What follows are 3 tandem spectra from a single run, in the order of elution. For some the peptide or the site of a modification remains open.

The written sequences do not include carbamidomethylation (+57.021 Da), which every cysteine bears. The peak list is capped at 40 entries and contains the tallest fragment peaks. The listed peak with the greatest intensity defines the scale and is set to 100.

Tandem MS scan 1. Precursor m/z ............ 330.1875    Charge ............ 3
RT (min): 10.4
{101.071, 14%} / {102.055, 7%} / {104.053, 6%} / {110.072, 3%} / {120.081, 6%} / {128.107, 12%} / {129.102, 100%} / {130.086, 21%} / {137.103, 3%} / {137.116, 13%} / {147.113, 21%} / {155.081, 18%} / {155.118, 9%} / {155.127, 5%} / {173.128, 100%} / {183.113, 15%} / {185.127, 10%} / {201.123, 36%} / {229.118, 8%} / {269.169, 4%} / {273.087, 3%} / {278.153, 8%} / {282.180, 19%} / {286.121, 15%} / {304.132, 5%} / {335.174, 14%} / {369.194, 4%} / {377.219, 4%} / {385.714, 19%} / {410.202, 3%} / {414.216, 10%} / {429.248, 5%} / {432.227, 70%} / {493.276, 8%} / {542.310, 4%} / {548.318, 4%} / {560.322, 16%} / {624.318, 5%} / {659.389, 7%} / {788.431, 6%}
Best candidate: TVEVKPGMK
ID confidence: 99%
Intensity explained: 78%
Measured neutral mass: 987.541 Da
Explained peaks:
imm. E: 102.055
imm. M: 104.053
y1-H2O+: 129.102
y1-NH3+: 130.086
y1+: 147.113
int(PG): 155.081
a2+: 173.128
b2-H2O+: 183.113
b2+: 201.123
int(VE): 229.118
y2+: 278.153
int(PGM): 286.121
y3+: 335.174
y7-H2O++: 385.714
y4-H2O+: 414.216
y4+: 432.227
y5+: 560.322
y6+: 659.389
y7+: 788.431

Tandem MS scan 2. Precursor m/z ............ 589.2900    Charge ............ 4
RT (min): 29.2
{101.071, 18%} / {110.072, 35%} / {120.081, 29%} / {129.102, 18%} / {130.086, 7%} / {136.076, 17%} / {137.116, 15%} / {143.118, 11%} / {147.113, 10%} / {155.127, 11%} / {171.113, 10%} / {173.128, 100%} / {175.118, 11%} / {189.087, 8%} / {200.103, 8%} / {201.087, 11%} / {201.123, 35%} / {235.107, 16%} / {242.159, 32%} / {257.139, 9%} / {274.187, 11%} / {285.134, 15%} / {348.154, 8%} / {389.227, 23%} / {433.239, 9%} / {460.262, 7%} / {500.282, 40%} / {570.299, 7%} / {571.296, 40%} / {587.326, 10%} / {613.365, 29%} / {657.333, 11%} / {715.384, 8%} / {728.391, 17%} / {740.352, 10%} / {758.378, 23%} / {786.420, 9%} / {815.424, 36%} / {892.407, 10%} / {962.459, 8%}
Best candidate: TVVAQ[+0.9840]EFVHQNENVTSHTGQK
ID confidence: 50%
Next best: TVVAQEFVHQNENVTSHTGQK isolated at M+1 [15%]; TVVAQEFVHQN[+0.9840]ENVTSHTGQK [10%]; TVVAQEFVHQNEN[+0.9840]VTSHTGQK [10%]; something unlisted [15%]
Measured neutral mass: 2353.131 Da
Explained peaks (top candidate):
imm. Q: 101.071
imm. H: 110.072
imm. F: 120.081
y1-H2O+: 129.102
y1-NH3+: 130.086
y1+: 147.113
a2+: 173.128
b2+: 201.123
y4+: 433.239
y5+: 570.299
y6+: 657.333
y13++: 740.352
y7+: 758.378

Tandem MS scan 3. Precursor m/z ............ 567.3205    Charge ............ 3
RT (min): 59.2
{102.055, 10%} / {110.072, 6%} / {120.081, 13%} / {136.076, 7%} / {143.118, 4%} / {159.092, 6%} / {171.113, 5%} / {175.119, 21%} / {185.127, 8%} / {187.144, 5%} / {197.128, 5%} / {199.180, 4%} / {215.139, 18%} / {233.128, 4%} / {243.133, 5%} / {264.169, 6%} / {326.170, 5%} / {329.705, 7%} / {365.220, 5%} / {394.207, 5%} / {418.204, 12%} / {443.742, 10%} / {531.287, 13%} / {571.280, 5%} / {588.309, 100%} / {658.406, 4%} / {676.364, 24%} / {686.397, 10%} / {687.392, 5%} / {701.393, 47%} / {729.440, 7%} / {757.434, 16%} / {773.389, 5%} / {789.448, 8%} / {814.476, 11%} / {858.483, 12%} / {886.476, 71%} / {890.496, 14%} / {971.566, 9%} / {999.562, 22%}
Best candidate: LGRVPYAELLGLQDR
ID confidence: 99%
Intensity explained: 77%
From protein: Octanoyl-[acyl-carrier-protein]:protein N-octanoyltransferase LIPT2, mitochondrial (LIPT2, A6NK58)
Protein positions: 11-25
Protein's organism: Homo sapiens
Measured neutral mass: 1698.940 Da
Explained peaks:
imm. E: 102.055
imm. Y: 136.076
a2+: 143.118
b2+: 171.113
y1+: 175.119
int(VP): 197.128
int(EL-CO): 215.139
int(EL): 243.133
y3+: 418.204
b8++: 443.742
y4+: 531.287
y5-NH3+: 571.280
y5+: 588.309
a6+: 658.406
b6+: 686.397
y6+: 701.393
a7+: 729.440
b7+: 757.434
y7+: 814.476
a8+: 858.483
b8+: 886.476
a9+: 971.566
b9+: 999.562

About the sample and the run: The biological material was derived from Homo sapiens. Experimental condition: strain: HEK293; material: cells; extract: total proteome; method: SILAC labelling; fraction: 08. Proteins were proteolysed with trypsin. Method used for fragmentation: HCD.